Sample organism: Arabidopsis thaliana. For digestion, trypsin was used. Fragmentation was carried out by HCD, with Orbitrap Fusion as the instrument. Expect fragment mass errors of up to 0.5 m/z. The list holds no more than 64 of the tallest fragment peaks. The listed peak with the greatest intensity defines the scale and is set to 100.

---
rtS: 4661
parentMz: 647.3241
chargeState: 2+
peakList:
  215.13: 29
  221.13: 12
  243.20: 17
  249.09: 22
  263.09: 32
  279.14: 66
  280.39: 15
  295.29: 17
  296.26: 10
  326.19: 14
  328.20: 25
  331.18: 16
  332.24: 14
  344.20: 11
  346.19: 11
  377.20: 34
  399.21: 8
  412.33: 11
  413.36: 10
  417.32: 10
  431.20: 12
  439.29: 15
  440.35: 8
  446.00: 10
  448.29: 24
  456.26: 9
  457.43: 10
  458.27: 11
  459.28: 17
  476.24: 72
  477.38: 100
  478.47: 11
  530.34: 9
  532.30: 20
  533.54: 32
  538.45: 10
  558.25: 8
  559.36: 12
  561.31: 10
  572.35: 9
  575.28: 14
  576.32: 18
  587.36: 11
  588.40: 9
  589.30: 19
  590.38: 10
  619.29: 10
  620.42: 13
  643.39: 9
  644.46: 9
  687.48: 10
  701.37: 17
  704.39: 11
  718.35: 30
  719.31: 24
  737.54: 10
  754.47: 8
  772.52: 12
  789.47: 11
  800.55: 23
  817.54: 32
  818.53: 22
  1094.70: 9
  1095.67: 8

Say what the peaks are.
y2: 279.14
y4: 477.38
y5: 576.32
y7: 818.53
b2: 263.09
b3: 377.20
b4: 476.24
b5: 589.30
b6: 718.35
b7: 817.54
y7-H2O: 800.55
b4-H2O: 458.27
b6-NH3: 701.37
a4: 448.29
a7: 789.47
b4-NH3 or y4-H2O: 459.28
y4 iso1: 478.47

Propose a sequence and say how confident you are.
DM[+15.9949]NVIEVPTFL [very strong]

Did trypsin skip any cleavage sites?
Count: 0.

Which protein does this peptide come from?
Thioredoxin-like protein CDSP32, chloroplastic (CDSP32, Q9SGS4), residues 259 to 269; it is shared, with other genes numbering 2.

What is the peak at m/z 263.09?
m/z 263.09, ion b2, the first 2 residues (DM), charge 1+.

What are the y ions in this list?
y2, y4, y5 and y7.